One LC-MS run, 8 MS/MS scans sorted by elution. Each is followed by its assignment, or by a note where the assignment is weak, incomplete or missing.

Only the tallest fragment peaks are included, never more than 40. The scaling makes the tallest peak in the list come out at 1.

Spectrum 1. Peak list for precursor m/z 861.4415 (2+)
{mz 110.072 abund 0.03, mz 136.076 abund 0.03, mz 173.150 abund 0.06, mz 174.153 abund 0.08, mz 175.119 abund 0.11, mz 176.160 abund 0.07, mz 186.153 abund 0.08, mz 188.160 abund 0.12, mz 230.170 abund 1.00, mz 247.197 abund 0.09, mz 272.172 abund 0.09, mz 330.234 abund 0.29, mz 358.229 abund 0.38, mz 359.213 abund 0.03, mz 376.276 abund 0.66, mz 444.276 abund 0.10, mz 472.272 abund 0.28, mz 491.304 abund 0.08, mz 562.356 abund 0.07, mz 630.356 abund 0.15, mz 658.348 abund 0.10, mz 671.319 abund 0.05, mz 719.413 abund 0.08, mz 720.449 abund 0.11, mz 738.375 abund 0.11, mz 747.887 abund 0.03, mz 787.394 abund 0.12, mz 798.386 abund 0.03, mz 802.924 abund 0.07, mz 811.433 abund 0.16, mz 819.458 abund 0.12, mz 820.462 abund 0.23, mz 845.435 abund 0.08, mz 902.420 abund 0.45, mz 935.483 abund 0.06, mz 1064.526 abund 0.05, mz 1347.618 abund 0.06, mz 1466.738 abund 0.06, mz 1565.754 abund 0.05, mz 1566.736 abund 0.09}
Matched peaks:
376.276,y1 +K(tmt)
491.304,y2 +D
719.413,y3 +K(succ)
820.462,y4 +T
935.483,y5 +D
1064.526,y6 +E
358.229,b1 +(tmt)-Q
472.272,b2 +N
658.348,b3 +W
787.394,b4 +E
902.420,b5 +D
1347.618,y8-NH3
330.234,a1
444.276,a2
630.356,a3
230.170,tag ion
Best match: (tmt)-QNWEDTK(succ)DK(tmt)
Match probability: 0.90
Mods: a TMT 6/10/11-plex tag on the N-terminus, succinylation on K7 and a TMT 6/10/11-plex tag on K9; Precursor error: +0.6 ppm; Bonds covered: 8 of 8

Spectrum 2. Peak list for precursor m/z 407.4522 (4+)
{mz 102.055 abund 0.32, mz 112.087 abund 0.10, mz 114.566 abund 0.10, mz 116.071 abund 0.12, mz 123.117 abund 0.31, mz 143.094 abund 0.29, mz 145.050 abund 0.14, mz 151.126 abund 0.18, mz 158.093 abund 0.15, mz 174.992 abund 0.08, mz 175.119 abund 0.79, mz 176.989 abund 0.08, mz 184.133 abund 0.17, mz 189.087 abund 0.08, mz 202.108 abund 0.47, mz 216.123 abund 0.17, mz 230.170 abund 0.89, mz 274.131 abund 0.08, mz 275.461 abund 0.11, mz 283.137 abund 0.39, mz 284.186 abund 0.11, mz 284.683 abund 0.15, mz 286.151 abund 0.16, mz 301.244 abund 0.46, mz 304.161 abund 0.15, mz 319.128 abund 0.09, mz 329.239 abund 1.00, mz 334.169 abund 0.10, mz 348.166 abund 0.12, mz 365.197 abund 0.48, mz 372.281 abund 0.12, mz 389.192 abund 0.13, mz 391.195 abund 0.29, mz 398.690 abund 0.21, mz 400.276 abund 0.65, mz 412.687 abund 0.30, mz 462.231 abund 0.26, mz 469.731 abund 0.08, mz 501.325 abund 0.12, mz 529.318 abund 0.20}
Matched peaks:
175.119,y1 +R
304.161,y2 +E
391.195,y3 +S
462.231,y4 +A
329.239,b1 +(tmt)-V
400.276,b2 +A
529.318,b3 +E
158.093,y1-NH3
286.151,y2-H2O
301.244,a1
372.281,a2
501.325,a3
102.055,immonium E
112.087,immonium R-NH3
230.170,tag ion
Best match: (tmt)-VAEQELLDASER plus a calcium ion in place of two protons (+37.947 Da), site not determined
Match probability: 0.90
Protein match: Myosin-4 (Myh4, Q5SX39); Residues: 1705-1716; Species: Mus musculus

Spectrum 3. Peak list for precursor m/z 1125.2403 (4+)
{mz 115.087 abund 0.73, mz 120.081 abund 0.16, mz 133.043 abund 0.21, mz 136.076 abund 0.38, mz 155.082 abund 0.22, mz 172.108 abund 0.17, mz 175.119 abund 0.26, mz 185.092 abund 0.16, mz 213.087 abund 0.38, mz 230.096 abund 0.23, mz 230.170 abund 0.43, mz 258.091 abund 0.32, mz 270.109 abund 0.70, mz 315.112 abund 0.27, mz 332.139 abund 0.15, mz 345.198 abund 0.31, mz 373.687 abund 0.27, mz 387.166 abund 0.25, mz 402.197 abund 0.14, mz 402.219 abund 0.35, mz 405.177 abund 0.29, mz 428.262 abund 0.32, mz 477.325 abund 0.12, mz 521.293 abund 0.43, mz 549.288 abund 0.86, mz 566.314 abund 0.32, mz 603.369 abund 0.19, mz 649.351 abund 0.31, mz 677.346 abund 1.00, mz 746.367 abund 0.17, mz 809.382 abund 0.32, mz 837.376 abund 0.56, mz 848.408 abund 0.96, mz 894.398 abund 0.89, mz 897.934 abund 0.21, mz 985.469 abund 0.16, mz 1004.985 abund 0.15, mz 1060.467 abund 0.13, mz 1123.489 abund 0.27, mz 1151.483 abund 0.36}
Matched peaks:
175.119,y1 +R
428.262,y4 +PGV
848.408,y7 +PC(cam)Y
985.469,y8 +H
897.934,y12++
1004.985,y14++ +VD
345.198,b1 +(tmt)-D
402.219,b2 +G
549.288,b3 +F
677.346,b4 +Q
837.376,b5 +C(cam)
894.398,b6 +G
1151.483,b8 +PC(cam)
521.293,a3
649.351,a4
809.382,a5
1123.489,a8
155.082,internal-GP
185.092,internal-PD-CO
213.087,internal-PD
230.096,internal-PC(cam)-CO
258.091,internal-PC(cam)
270.109,internal-PDG
315.112,internal-C(cam)GP
120.081,immonium F
133.043,immonium C(cam)
136.076,immonium Y
230.170,tag ion
Best match: (tmt)-DGFQC(cam)GPC(cam)PDGYTGN(deam)GITC(cam)SDVDEC(cam)K(tmt)YHPC(cam)YPGVR
Match probability: 0.85
Next best: something unlisted 0.15
Mods: a TMT 6/10/11-plex tag on the N-terminus, carbamidomethylation on C5, carbamidomethylation on C8, deamidation on N15, carbamidomethylation on C19, carbamidomethylation on C25, a TMT 6/10/11-plex tag on K26 and carbamidomethylation on C30; Precursor error: +1.1 ppm; Bonds covered: 13 of 34; Protein match: Thrombospondin-4 (Thbs4, Q9Z1T2); Residues: 308-342; Species: Mus musculus

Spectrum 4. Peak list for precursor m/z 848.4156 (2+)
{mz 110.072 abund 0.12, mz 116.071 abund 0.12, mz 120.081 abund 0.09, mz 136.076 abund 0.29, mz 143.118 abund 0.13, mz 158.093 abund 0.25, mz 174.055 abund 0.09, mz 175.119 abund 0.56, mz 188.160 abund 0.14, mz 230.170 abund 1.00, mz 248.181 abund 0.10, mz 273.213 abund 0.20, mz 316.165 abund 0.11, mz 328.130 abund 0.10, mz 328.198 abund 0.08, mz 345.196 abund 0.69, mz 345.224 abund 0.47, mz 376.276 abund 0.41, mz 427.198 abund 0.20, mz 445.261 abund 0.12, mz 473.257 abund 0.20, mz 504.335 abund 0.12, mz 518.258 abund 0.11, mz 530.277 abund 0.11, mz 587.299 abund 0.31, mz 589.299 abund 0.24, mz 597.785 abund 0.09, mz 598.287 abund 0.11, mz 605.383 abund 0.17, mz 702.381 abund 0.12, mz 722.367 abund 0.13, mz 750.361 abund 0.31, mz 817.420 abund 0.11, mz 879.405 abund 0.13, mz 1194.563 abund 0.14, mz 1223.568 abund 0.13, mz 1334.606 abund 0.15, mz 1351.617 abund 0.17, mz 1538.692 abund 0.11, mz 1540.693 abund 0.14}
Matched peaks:
175.119,y1 +R
345.224,y3 +GL
817.420,y7
1223.568,y11
345.196,b1 +(tmt)-D
473.257,b2 +Q
530.277,b3 +G
587.299,b4 +G
750.361,b5 +Y
879.405,b6 +E
158.093,y1-NH3
328.198,y3-NH3
1334.606,y12-NH3
445.261,a2
722.367,a5
120.081,immonium F
136.076,immonium Y
230.170,tag ion
Best match: (tmt)-DQGGYEDFVE(-h2o)GLR
Match probability: 0.65
Next best: (tmt)-DQGGYED(-h2o)FVEGLR 0.25; something unlisted 0.10
Localization is not certain.
Protein match: Myosin light chain 1/3, skeletal muscle isoform (Myl1, P05977); Residues: 119-131; Species: Mus musculus

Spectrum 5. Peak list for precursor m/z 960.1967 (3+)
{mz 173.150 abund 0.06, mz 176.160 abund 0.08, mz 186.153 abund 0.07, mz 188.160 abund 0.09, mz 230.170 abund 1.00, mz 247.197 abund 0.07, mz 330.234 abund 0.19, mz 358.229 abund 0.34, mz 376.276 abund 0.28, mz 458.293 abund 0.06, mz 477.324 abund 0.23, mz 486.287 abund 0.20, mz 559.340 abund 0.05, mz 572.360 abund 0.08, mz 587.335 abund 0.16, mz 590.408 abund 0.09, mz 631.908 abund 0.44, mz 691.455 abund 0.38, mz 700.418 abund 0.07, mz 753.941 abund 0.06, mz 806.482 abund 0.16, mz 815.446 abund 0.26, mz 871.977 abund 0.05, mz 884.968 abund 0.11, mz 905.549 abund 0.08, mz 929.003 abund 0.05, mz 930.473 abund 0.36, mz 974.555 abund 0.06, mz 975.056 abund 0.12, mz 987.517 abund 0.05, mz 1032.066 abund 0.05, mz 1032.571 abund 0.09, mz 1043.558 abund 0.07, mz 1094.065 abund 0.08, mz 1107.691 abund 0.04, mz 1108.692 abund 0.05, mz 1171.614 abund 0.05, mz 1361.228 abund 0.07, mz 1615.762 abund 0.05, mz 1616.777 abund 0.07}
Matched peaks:
376.276,y1 +K(tmt)
631.908,y7++
975.056,y13++
1032.571,y14++ +D
458.293,b1 +(tmt)-K(succ)
700.418,b3 +LE
815.446,b4 +D
930.473,b5 +D
1043.558,b6 +I
1616.777,b11
Best match: (tmt)-K(succ)LEDDILVMDDQNSK(tmt)LSK(tmt)
Match probability: 0.40
Next best: something unlisted 0.60

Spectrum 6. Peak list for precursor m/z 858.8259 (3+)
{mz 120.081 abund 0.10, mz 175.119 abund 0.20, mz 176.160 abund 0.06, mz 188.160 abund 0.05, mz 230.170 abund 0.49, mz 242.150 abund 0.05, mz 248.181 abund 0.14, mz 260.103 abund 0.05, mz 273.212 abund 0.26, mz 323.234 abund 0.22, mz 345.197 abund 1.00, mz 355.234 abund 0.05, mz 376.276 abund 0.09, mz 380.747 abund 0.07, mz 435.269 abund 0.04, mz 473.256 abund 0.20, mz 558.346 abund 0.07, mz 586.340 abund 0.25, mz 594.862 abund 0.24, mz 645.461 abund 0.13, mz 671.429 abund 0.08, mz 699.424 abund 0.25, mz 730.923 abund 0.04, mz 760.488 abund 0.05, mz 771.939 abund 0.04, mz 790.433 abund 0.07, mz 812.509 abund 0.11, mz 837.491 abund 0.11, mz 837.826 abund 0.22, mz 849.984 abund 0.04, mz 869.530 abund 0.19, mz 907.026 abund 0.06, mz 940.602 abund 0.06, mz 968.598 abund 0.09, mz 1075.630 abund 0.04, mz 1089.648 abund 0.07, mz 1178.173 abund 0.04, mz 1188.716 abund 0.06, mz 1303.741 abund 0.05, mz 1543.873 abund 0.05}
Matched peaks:
175.119,y1 +R
645.461,y3 +IK(tmt)
323.234,y3++
760.488,y4 +D
380.747,y4++
1089.648,y7 +SLE
1188.716,y8 +V
594.862,y8++
1303.741,y9 +D
345.197,b1 +(tmt)-N(deam)
473.256,b2 +Q
586.340,b3 +L
699.424,b4 +I
812.509,b5 +L
869.530,b6 +G
968.598,b7 +V
558.346,a3
671.429,a4
940.602,a7
837.491,parent-CH4SO+++
242.150,internal-QL
355.234,internal-QLI
230.170,tag ion
837.826,parent-CH4SO+++ iso1
Best match: (tmt)-N(deam)QLILGVM(ox)GVDVSLEDIK(tmt)R
Match probability: 0.98
Mods: a TMT 6/10/11-plex tag on the N-terminus, deamidation on N1, oxidation on M8 and a TMT 6/10/11-plex tag on K18; Precursor error: +2.1 ppm; Bonds covered: 13 of 18; Protein match: Voltage-dependent calcium channel subunit alpha-2/delta-1 (Cacna2d1, O08532); Residues: 481-499; Species: Mus musculus

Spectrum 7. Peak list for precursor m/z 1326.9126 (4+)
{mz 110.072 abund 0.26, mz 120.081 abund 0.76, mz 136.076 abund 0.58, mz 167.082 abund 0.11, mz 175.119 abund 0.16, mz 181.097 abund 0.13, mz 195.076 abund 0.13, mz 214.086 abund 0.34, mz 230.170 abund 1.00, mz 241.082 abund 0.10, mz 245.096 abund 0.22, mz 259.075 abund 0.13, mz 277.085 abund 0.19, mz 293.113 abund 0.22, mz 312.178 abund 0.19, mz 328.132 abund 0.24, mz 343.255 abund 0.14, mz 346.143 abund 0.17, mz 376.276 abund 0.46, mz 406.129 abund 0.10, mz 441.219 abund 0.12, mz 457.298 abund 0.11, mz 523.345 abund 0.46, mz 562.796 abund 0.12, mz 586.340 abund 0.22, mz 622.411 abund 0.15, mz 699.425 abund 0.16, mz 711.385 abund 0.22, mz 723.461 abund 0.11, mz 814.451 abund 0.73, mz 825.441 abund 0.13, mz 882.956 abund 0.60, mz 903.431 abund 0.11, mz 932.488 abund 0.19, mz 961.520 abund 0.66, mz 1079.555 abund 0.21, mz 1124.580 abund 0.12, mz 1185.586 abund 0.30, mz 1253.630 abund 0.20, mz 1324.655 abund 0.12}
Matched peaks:
175.119,y1 +R
343.255,b1 +(tmt)-L
457.298,b2 +N
586.340,b3 +E
699.425,b4 +I
814.451,b5 +D
961.520,b6 +F
1124.580,b7 +Y
1253.630,b8 +E
1324.655,b9 +A
328.132,internal-PM(ox)T-H2O
346.143,internal-PM(ox)T
110.072,immonium H
120.081,immonium F
136.076,immonium Y
230.170,tag ion
Best match: (tmt)-LNEIDFYEAFMEEPM(ox)TIPDK(tmt)PNSEEEIVSFVEEHRRSTLR at M+3
Match probability: 0.35
Next best: (tmt)-LNEIDFYEAFM(ox)EEPMTIPDK(tmt)PNSEEEIVSFVEEHRRSTLR at M+3 0.35; (tmt)-LNEIDFYEAFMEEP(ox)MTIPDK(tmt)PNSEEEIVSFVEEHRRSTLR at M+3 0.05; (tmt)-LNEIDFYEAFMEEPMTIP(ox)DK(tmt)PNSEEEIVSFVEEHRRSTLR at M+3 0.05; something unlisted 0.20
Localization is not certain.

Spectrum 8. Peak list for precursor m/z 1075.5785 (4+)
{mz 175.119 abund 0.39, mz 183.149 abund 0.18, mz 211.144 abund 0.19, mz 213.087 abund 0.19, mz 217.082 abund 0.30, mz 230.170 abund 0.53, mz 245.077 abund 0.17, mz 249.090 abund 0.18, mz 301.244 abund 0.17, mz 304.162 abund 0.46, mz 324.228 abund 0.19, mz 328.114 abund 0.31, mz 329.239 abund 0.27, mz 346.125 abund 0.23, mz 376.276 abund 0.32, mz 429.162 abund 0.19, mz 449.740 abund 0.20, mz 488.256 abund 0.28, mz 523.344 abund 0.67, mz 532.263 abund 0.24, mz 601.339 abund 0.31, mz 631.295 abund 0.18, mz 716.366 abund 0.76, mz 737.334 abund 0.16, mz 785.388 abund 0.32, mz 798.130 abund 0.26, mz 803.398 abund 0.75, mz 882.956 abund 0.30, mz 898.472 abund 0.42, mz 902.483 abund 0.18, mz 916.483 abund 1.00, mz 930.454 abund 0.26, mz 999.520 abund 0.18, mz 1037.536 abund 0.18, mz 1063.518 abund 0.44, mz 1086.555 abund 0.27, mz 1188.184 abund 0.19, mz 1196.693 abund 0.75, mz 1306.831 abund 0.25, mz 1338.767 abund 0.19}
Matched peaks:
175.119,y1 +R
304.162,y2 +E
930.454,y8
1086.555,y9 +R
1196.693,y19++
798.130,y19+++
1338.767,y22++ +ANV
488.256,b2 +(tmt)-EE
601.339,b3 +L
716.366,b4 +D
803.398,b5 +S
916.483,b6 +L
1063.518,b7 +M(ox)
1188.184,y19-NH3++
785.388,b5-H2O
898.472,b6-H2O
999.520,b7-CH4SO
183.149,internal-PI-CO
211.144,internal-PI
217.082,internal-TD
245.077,internal-DE
249.090,internal-M(ox)T
324.228,internal-PIL
328.114,internal-TDE-H2O
346.125,internal-TDE
230.170,tag ion
Best match: (tmt)-EELDSLM(ox)TDETIANVPILILGNK(tmt)IDRPEAISEER at M+1
Match probability: 0.90
Mods: a TMT 6/10/11-plex tag on the N-terminus, oxidation on M7 and a TMT 6/10/11-plex tag on K23; Bonds covered: 12 of 33; Protein match: Small COPII coat GTPase SAR1B (Sar1b, Q9CQC9); Residues: 113-146; Species: Mus musculus

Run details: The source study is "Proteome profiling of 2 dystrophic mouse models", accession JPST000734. Source organism: Mus musculus. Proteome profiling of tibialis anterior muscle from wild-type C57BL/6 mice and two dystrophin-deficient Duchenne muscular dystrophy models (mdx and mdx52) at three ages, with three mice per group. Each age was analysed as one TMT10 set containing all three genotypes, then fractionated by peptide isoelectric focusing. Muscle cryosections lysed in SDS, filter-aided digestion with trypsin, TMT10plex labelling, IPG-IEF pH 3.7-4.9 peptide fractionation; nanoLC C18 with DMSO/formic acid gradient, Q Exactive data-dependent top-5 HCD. Conditions of this sample: strain: C57BL/6 background; material: tibialis anterior muscle; health: mixed: healthy and Duchenne muscular dystrophy models; time: 80 weeks of age; multiplexed genotypes: wild type, mdx, mdx52 (3 mice each); fraction: IEF fraction 18. Peptides were produced with trypsin as the protease. Which instrument and fragmentation? Q Exactive and HCD.